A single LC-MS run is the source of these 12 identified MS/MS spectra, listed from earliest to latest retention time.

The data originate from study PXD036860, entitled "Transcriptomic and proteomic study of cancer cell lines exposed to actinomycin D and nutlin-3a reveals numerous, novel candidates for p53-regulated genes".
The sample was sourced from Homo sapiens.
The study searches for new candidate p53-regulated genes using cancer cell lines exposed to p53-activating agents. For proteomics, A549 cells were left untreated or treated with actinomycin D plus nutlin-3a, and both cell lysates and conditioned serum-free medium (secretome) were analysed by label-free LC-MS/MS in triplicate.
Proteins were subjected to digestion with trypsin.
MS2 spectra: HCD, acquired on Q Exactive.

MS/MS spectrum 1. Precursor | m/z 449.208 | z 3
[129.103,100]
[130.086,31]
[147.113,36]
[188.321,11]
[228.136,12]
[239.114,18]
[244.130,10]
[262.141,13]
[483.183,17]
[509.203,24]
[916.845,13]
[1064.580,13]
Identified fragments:
y1 +K	147.113
y2 +D	262.141
y4 +C(cam)S	509.203
b2 +HT	239.114
b4 +ED	483.183
y1-H2O	129.103
y1-NH3	130.086
y2-H2O	244.130
Peptide candidates:
1. HTEDVGVVC(cam)SDK, probability 90%
Chemical formula: C54H88N16O22S
Protein's organism: Homo sapiens

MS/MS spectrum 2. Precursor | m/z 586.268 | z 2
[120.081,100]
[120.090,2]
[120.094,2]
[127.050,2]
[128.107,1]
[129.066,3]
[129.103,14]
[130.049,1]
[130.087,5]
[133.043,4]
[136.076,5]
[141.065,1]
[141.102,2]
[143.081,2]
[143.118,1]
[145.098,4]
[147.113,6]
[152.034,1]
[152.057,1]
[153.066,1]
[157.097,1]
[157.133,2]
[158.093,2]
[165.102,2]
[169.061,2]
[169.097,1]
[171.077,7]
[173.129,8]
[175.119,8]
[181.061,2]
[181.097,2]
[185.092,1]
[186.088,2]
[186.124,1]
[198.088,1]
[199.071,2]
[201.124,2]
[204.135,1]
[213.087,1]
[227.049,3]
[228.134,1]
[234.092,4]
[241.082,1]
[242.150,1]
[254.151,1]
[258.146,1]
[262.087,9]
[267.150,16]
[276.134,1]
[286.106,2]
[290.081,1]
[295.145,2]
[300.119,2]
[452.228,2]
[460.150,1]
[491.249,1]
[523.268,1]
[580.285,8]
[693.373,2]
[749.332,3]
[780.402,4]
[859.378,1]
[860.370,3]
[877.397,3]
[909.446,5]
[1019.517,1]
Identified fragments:
y1 +K	147.113
y4 +NTE	491.249
y6 +EE	749.332
y7 +Q	877.397
b2 +FF	295.145
y1-H2O	129.103
y1-NH3	130.087
y2-H2O	258.146
y7-H2O	859.378
y7-NH3	860.370
a2	267.150
int(FQ)	276.134
imm. F	120.081
Peptide candidates:
1. FFQEENTEK, probability 99%
Chemical formula: C52H74N12O19
Protein's organism: Homo sapiens

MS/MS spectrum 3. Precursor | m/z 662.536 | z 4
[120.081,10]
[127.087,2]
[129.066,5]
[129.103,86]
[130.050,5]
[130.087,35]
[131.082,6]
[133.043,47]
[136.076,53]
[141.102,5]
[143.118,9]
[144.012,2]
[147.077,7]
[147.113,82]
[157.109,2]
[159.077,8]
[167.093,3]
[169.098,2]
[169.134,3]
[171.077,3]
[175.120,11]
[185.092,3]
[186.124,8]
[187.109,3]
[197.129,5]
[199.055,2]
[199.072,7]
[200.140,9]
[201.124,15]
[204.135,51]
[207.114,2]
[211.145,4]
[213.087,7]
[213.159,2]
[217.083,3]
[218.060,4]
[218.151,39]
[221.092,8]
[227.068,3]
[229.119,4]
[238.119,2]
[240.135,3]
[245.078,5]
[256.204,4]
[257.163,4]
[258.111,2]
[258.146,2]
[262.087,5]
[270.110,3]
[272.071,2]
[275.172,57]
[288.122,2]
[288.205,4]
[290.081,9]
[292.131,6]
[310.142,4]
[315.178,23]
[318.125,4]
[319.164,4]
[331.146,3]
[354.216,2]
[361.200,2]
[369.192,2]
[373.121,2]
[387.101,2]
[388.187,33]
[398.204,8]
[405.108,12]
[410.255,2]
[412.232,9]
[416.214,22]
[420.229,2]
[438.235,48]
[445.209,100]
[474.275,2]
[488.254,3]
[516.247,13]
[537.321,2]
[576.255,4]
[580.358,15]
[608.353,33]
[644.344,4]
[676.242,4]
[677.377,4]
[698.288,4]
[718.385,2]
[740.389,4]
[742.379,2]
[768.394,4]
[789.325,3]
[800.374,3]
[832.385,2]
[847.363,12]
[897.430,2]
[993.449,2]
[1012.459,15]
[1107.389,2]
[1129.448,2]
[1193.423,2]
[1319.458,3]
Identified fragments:
y1 +K	147.113
y2 +G	204.135
y3 +D	319.164
y4 +P	416.214
y5 +C(cam)	576.255
y8 +PSS	847.363
b2 +AS	159.077
b3 +R	315.178
b4 +P	412.232
b6 +PV	608.353
b7 +C(cam)	768.394
b8 +E	897.430
b9 +D	1012.459
y1-H2O	129.103
y1-NH3	130.087
y2-H2O	186.124
y2-NH3	187.109
y4-H2O	398.204
a2	131.082
a6	580.358
a7	740.389
int(PDG)	270.110
int(RDP)	369.192
int(C(cam)PD)	373.121
int(C(cam)ED-H2O)	387.101
int(C(cam)ED)	405.108
int(PPVC(cam)ED)	698.288
imm. C(cam)	133.043
Peptide candidates:
1. ASRPPVC(cam)EDIDEC(cam)RDPSSC(cam)PDGK, probability 99%
Chemical formula: C104H167N33O42S3
Protein's organism: Homo sapiens

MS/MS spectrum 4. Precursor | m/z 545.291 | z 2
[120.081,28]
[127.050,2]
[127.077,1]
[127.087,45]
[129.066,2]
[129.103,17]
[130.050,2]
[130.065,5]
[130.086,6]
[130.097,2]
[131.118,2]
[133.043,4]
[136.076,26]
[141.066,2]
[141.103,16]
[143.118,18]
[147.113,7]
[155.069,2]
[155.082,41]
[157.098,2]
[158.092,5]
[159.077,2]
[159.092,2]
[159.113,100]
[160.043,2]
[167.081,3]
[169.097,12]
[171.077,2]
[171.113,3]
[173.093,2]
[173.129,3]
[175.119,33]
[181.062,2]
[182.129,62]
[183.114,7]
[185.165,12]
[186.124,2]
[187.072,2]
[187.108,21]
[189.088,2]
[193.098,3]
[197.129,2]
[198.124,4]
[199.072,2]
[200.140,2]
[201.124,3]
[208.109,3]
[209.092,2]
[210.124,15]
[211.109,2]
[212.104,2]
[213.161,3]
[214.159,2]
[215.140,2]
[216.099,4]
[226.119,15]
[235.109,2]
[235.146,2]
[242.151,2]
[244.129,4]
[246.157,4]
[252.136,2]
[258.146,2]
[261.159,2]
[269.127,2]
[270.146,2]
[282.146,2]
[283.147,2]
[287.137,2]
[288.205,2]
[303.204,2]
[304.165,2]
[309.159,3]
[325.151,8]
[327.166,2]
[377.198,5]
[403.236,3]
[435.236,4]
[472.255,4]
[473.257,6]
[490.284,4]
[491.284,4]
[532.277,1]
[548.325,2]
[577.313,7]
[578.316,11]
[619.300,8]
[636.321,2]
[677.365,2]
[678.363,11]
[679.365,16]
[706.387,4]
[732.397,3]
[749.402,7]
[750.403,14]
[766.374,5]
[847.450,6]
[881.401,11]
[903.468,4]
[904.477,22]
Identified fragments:
y1 +R	175.119
y2 +A	246.157
y3 +M	377.198
y4 +L	490.284
y5 +S	577.313
y6 +T	678.363
y7 +A	749.402
y9 +GP	903.468
b2 +SV	187.108
b3 +G	244.129
y1-NH3	158.092
y4-NH3	473.257
b2-H2O	169.097
b3-H2O	226.119
a2	159.113
int(PAT-H2O)	252.136
int(PAT)	270.146
int(GPAT)	327.166
Peptide candidates:
1. SVGPATSLMAR, probability 99%
Chemical formula: C45H80N14O15S
Protein's organism: Homo sapiens

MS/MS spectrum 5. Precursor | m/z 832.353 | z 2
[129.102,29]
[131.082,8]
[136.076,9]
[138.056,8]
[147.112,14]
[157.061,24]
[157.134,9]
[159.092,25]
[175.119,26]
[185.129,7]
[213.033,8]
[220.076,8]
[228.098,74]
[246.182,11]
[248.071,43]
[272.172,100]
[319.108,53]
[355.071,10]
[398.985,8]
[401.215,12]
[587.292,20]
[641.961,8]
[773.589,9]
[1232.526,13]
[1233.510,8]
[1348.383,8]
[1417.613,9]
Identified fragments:
y1 +R	175.119
y2 +P	272.172
y3 +E	401.215
y4 +W	587.292
b2 +SC(cam)	248.071
b3 +A	319.108
a2	220.076
int(AL-CO)	157.134
int(AL)	185.129
imm. W	159.092
Peptide candidates:
1. SC(cam)ALDQNC(cam)QWEPR, probability 99%
Chemical formula: C67H102N22O24S2
Protein's organism: Homo sapiens

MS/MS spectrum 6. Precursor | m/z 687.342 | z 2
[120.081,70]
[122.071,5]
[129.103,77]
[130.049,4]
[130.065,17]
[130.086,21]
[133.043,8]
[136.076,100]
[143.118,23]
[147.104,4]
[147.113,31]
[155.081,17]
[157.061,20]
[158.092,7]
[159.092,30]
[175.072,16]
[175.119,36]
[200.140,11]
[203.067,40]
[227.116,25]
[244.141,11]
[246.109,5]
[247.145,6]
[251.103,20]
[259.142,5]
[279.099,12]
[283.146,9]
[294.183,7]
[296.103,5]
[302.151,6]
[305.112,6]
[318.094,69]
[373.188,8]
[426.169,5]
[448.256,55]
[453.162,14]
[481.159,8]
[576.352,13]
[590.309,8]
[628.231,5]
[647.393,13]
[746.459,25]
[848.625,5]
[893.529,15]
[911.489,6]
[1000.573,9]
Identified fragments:
y1 +K	147.113
y2 +F	294.183
y4 +PG	448.256
y5 +K	576.352
y6 +A	647.393
y7 +V	746.459
y8 +F	893.529
b2 +SD	203.067
b3 +D	318.094
b4 +Y	481.159
b5 +F	628.231
y1-H2O	129.103
y1-NH3	130.086
a2	175.072
a4	453.162
int(PG)	155.081
int(AK)	200.140
int(FV)	247.145
int(DY-CO)	251.103
int(DY)	279.099
int(PGF)	302.151
int(DYF)	426.169
imm. F	120.081
imm. Y	136.076
Peptide candidates:
1. SDDYFVAKPGFK, probability 99%
Chemical formula: C65H92N14O19
Protein's organism: Homo sapiens

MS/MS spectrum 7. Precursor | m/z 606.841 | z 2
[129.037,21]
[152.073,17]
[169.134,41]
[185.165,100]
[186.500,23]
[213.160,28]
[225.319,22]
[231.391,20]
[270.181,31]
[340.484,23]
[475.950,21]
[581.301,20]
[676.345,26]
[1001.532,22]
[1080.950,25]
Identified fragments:
y6	676.345
b2 +VL	213.160
b3 +G	270.181
a2	185.165
Peptide candidates:
1. VLGAPVPAFEGR, probability 90%
Chemical formula: C56H89N15O15
Protein's organism: Homo sapiens

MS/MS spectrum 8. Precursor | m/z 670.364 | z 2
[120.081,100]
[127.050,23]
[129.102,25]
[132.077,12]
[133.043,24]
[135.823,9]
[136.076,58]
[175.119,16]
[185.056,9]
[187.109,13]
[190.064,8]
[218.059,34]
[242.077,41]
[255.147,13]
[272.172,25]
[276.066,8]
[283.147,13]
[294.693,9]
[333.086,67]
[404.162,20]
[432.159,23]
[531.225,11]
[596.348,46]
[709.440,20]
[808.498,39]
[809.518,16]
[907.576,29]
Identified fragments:
y1 +R	175.119
y2 +P	272.172
y5 +PIN	596.348
y6 +I	709.440
y2-NH3	255.147
Peptide candidates:
1. KQMQDIPINPR, probability 90%
Chemical formula: C57H98N18O17S
Protein's organism: Homo sapiens

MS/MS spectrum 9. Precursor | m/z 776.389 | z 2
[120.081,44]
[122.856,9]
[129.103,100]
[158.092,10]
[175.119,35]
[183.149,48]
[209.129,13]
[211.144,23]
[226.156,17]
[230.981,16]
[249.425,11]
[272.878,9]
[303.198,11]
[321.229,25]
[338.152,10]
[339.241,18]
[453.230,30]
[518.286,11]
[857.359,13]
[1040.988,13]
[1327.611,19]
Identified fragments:
y1 +R	175.119
y3 +MF	453.230
b2 +KP	226.156
b3 +L	339.241
y1-NH3	158.092
b2-NH3	209.129
b3-H2O	321.229
int(PL-CO)	183.149
int(PL)	211.144
imm. F	120.081
Peptide candidates:
1. KPLENLGMTDMFR, probability 90%
Chemical formula: C67H110N18O20S2
Protein's organism: Homo sapiens

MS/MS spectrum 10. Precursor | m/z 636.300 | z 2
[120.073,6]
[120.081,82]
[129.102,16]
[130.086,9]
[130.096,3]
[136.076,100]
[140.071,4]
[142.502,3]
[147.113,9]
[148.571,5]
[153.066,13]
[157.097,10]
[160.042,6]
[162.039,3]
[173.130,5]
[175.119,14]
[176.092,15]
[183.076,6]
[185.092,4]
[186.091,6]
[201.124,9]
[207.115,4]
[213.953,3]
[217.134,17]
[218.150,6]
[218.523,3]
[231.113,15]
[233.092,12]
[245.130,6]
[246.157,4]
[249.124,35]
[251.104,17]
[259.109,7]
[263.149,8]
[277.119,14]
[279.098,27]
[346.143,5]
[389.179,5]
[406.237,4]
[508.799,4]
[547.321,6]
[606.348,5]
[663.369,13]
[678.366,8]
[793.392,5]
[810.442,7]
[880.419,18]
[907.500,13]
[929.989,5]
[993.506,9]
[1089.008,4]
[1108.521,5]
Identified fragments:
y1 +R	175.119
y2 +A	246.157
y5 +TSI	547.321
y6 +M	678.366
y7 +D	793.392
y8 +S	880.419
y9 +I	993.506
y10 +D	1108.521
b2 +YD	279.098
a2	251.104
imm. Y	136.076
Peptide candidates:
1. YDISDMTSIAR, probability 99%
Chemical formula: C53H86N14O20S
Protein's organism: Homo sapiens

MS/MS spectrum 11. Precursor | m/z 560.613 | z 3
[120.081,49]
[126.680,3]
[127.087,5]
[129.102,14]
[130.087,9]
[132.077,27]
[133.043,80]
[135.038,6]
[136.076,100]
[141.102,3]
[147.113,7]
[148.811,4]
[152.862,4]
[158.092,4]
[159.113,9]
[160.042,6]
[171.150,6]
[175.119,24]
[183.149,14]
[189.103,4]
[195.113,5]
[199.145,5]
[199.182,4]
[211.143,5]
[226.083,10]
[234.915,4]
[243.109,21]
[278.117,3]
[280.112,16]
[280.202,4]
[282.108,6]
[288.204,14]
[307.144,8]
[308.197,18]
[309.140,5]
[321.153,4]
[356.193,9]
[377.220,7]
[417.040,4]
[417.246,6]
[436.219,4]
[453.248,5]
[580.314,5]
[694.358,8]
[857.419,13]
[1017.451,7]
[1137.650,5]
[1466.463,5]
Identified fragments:
y1 +R	175.119
y2 +I	288.204
y3 +E	417.246
y4 +Y	580.314
y5 +N	694.358
y6 +Y	857.419
y7 +C(cam)	1017.451
b2 +NQ	243.109
b3 +L	356.193
b4 +P	453.248
y1-NH3	158.092
b2-NH3	226.083
b4-NH3	436.219
int(LPP)	308.197
imm. C(cam)	133.043
imm. Y	136.076
Peptide candidates:
1. NQLPPIC(cam)YNYEIR, probability 99%
Chemical formula: C75H114N20O22S
Protein's organism: Homo sapiens

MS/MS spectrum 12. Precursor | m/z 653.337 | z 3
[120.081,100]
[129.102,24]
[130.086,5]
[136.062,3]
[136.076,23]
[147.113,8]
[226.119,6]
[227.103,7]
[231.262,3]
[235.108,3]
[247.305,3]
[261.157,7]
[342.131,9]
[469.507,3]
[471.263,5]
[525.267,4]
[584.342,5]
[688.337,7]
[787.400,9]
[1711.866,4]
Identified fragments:
y1 +K	147.113
y2 +N	261.157
y4 +TY	525.267
y5 +Y	688.337
y6 +V	787.400
b5	584.342
y1-H2O	129.102
y1-NH3	130.086
b2-NH3	226.119
int(PE)	227.103
int(PED)	342.131
imm. F	120.081
imm. Y	136.076
Peptide candidates:
1. NKDLLPEDFVVYTYNK, probability 90%
Chemical formula: C91H136N20O28
Protein's organism: Homo sapiens